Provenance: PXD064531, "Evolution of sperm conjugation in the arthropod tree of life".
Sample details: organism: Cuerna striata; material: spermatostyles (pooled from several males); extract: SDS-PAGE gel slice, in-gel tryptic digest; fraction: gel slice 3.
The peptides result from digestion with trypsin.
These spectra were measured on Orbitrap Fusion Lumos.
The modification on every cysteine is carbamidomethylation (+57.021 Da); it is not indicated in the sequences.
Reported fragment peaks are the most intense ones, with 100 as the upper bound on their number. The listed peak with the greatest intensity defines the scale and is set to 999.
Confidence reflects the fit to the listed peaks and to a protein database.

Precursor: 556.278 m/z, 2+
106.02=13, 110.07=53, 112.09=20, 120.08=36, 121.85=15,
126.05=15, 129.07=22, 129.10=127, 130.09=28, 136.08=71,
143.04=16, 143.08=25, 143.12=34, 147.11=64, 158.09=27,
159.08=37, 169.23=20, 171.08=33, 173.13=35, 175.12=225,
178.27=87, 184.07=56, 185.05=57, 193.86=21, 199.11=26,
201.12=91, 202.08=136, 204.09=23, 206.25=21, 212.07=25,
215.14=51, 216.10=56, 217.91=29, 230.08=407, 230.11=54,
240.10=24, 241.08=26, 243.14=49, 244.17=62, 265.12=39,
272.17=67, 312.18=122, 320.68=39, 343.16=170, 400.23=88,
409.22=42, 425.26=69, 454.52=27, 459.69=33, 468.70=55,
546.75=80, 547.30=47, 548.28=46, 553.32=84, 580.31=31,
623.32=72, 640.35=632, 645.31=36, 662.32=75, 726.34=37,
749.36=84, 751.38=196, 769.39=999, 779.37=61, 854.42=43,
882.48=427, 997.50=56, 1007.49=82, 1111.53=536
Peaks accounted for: 110.07 (imm(H)), 112.09 (imm(R-NH3)), 158.09 (y1-NH3+), 175.12 (y1+), 202.08 (a2+), 212.07 (b2-H2O+), 215.14 (internal IE-CO), 216.10 (internal SQ), 230.08 (b2+), 243.14 (internal IE), 312.18 (y2+), 320.68 (y5++), 343.16 (b3+), 425.26 (y3+), 553.32 (y4+), 640.35 (y5+), 751.38 (y6-H2O+), 769.39 (y6+), 882.48 (y7+), 997.50 (y8+)
Leading candidate: NDIESQIHR
Conf.: firm
Competing matches: none close
Elemental formula: C45H74N16O17 | Monoisotopic mass: 1110.5418 Da | Intensity explained: 58% | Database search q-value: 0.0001 | Protein: V-type proton ATPase subunit E (g.12330, A0A1B6G9R7) | Residues: 11-19 | Precursor neutral mass: 1110.541 Da | Stretches of unproven order: none